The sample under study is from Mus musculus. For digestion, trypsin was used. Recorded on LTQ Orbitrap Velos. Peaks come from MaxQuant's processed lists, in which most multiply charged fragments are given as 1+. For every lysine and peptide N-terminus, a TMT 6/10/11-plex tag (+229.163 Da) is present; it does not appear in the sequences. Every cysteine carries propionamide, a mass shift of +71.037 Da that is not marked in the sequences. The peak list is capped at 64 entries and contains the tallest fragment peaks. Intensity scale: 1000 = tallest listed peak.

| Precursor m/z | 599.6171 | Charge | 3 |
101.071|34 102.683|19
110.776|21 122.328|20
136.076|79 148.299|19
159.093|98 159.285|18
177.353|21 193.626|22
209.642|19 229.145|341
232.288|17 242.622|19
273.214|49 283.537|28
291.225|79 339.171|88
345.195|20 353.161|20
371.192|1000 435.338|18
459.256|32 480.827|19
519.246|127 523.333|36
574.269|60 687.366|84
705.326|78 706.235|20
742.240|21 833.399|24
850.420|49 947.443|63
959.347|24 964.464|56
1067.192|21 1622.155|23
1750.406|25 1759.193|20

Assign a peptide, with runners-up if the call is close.
N[Deamidated]CWQNYLDFHR
Certainty: 99%
Not ruled out: none found

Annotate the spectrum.
574.269 (y4); 687.366 (y5); 850.420 (y6); 964.464 (y7); 345.195 (b1); 519.246 (b2); 705.326 (b3); 947.443 (b5); 833.399 (y6-NH3); 101.071 (imm(Q)); 136.076 (imm(Y)); 159.093 (imm(W))

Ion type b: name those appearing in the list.
b1, b2, b3 and b5.

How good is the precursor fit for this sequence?
From the calculated m/z, 599.6174, an error of -0.5 ppm follows.